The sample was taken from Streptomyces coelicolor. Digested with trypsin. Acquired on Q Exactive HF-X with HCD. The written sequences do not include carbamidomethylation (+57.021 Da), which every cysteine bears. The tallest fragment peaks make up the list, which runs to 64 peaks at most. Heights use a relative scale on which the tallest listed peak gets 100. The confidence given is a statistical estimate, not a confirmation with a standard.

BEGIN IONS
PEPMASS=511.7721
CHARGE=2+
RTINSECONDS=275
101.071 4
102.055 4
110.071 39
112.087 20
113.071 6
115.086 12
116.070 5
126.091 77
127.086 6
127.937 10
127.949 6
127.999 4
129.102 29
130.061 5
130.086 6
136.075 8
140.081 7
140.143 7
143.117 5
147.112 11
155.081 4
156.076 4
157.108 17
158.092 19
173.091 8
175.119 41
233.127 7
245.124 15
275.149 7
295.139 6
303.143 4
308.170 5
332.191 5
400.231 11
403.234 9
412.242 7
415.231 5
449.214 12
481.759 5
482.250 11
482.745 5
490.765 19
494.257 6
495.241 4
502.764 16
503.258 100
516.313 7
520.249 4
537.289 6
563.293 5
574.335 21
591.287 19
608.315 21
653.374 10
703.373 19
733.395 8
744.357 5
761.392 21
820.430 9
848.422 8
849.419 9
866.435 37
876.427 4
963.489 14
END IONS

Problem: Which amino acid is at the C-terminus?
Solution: R, arginine.

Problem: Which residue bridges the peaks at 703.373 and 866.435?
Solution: Peak-to-peak difference 163.062; matches tyrosine (Y), residue mass 163.063.

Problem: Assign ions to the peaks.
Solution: E immonium (102.055); R-NH3 immonium (112.087); K(ac)-NH3 immonium (126.091); Y immonium (136.075); K(ac) immonium (143.117); y1-H2O (157.108); y1-NH3 (158.092); y1 (175.119); y2-NH3 (245.124); b2-NH3 (303.143); y3-NH3 (415.231); b3 (449.214); prec-H2O++ (502.764); prec-NH3++ (503.258); b4 (520.249); a5 (563.293); y5 (574.335); b5 (591.287); y6 (703.373); a6 (733.395); b6 (761.392); a7 (820.430); b7 (848.422); y7 (866.435)

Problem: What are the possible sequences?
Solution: RYEAAK[Acetyl]SR - 0.99

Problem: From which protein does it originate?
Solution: Superoxide dismutase [Fe-Zn] 1 (sodF1, O51917), residues 198 to 205.